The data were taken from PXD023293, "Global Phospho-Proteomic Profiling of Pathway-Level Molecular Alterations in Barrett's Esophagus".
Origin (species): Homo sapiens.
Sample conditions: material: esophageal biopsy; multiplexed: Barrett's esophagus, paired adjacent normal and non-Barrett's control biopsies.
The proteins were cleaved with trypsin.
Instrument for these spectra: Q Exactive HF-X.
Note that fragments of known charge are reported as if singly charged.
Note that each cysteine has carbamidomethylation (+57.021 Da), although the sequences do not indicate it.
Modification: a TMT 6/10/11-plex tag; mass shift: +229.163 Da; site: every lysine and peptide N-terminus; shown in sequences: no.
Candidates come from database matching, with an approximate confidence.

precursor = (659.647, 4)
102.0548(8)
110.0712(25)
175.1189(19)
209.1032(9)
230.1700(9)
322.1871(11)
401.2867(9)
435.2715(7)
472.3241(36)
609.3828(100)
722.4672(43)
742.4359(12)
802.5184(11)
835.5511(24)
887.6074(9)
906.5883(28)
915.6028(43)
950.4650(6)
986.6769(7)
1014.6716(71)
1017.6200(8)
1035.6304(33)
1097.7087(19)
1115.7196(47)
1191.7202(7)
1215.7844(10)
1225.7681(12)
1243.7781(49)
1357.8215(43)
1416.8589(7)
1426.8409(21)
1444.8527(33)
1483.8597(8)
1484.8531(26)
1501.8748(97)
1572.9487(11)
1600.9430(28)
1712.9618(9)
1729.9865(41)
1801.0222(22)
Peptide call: NKTLVTQNSGVEALIHAILR
Reliability: 99%
Calculated monoisotopic mass: 2634.5587 Da; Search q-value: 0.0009; Organism: Homo sapiens; Observed mass: 2634.559 Da; Order not shown by the fragments: N1-T3
Peak labels: 102.0548: E immonium, 110.0712: H immonium, 175.1189: y1, 209.1032: HA internal, 230.1700: cleaved tag, 322.1871: IHA internal, 401.2867: y3, 435.2715: ALIH internal, 472.3241: y4, 609.3828: y5, 722.4672: y6, 742.4359: b10-H2O++, 802.5184: b3, 835.5511: y7, 887.6074: a4, 906.5883: y8, 915.6028: b4, 986.6769: a5, 1014.6716: b5, 1017.6200: y9-H2O, 1035.6304: y9, 1097.7087: b6-H2O, 1115.7196: b6, 1191.7202: y11, 1215.7844: a7, 1225.7681: b7-H2O, 1243.7781: b7, 1357.8215: b8, 1416.8589: a9, 1426.8409: b9-H2O, 1444.8527: b9, 1483.8597: b10-H2O, 1484.8531: b10-NH3, 1501.8748: b10, 1572.9487: a11, 1600.9430: b11, 1712.9618: b12-NH3, 1729.9865: b12, 1801.0222: b13